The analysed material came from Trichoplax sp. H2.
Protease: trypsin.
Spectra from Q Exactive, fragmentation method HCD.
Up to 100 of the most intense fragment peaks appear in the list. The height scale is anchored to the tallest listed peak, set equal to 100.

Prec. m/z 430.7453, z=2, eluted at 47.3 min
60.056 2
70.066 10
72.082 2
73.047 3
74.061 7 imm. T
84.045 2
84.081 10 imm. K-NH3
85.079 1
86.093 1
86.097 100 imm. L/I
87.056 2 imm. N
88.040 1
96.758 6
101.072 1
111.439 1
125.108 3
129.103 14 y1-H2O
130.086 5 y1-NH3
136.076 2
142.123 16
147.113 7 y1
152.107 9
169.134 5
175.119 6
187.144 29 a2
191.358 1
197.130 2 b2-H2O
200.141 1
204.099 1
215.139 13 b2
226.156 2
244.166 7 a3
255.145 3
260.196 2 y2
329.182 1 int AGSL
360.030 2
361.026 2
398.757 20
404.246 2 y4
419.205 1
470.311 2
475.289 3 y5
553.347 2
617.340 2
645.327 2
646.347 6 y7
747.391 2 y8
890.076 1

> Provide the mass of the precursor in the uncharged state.
859.476 Da, found by subtracting 1.00728 from the m/z and multiplying the difference by 2.

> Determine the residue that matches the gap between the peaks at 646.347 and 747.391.
The difference is 101.044, which corresponds to threonine (T), residue mass 101.048.

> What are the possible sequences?
LTGNAGSLK
Certainty: secure

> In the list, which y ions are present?
y1, y2, y4, y5, y7 and y8.

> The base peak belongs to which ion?
mz=86.097; ion=imm. L/I; description=the immonium ion of leucine or isoleucine

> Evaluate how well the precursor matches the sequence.
With a calculated m/z of 430.7454, the error comes to -0.3 ppm.

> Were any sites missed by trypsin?
Missed sites: 0.